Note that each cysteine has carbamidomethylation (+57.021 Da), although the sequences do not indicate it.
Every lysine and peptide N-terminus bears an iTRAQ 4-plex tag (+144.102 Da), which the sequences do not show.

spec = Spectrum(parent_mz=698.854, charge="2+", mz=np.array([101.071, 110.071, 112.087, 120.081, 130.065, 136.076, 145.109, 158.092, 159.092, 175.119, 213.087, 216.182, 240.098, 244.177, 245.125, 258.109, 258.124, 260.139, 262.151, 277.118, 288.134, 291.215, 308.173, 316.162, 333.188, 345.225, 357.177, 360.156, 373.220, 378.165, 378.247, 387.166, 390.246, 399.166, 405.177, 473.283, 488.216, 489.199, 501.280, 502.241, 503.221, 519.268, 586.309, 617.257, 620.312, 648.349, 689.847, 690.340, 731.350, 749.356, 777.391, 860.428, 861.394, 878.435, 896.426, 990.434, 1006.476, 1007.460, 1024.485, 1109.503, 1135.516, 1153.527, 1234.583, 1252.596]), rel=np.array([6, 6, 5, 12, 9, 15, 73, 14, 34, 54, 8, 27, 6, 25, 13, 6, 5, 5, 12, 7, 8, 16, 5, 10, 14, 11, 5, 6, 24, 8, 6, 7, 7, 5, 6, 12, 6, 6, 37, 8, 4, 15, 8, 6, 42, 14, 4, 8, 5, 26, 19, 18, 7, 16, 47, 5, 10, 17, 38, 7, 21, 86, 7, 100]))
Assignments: 101.071: imm(Q), 112.087: imm(R-NH3), 120.081: imm(F), 145.109: tag ion, 158.092: y1-NH3, 159.092: imm(W), 175.119: y1, 216.182: a1, 240.098: EQ-H2O internal, 244.177: b1, 245.125: y2-NH3, 258.109: EQ internal, 258.124: WA internal, 260.139: TW-CO internal, 262.151: y2, 277.118: FE internal, 288.134: TW internal, 316.162: y3-NH3, 333.188: y3, 345.225: a2, 360.156: FET-H2O internal, 373.220: b2, 378.165: FET internal, 387.166: EQF-H2O internal, 405.177: EQF internal, 473.283: a3, 488.216: ETWA internal, 501.280: b3, 502.241: y4-NH3, 519.268: y4, 620.312: y5, 648.349: b4, 689.847: precursor-H2O++, 690.340: precursor-NH3++, 731.350: y6-H2O, 749.356: y6, 777.391: b5, 860.428: b6-H2O, 878.435: b6, 896.426: y7, 1006.476: y8-H2O, 1007.460: y8-NH3, 1024.485: y8, 1135.516: y9-H2O, 1153.527: y9
Sequence: VEQFETWASR
Match probability: 99%
Not ruled out: n/a
Modifications: only the fixed ones
Elemental formula: C60[13C]3H93N16[15N]O19
Theoretical neutral mass: 1395.6905 Da
Matched intensity: 79%
Bond coverage: 9 of 9
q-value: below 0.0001
Stretches of unproven order: none

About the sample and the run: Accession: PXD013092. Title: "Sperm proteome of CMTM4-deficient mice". The sample was taken from Mus musculus. Recorded for this sample: material: sperm; itraq mix: Cmtm4 knockout and wild type. Proteolytic enzyme: trypsin. Tandem mass spectra were obtained on Q Exactive.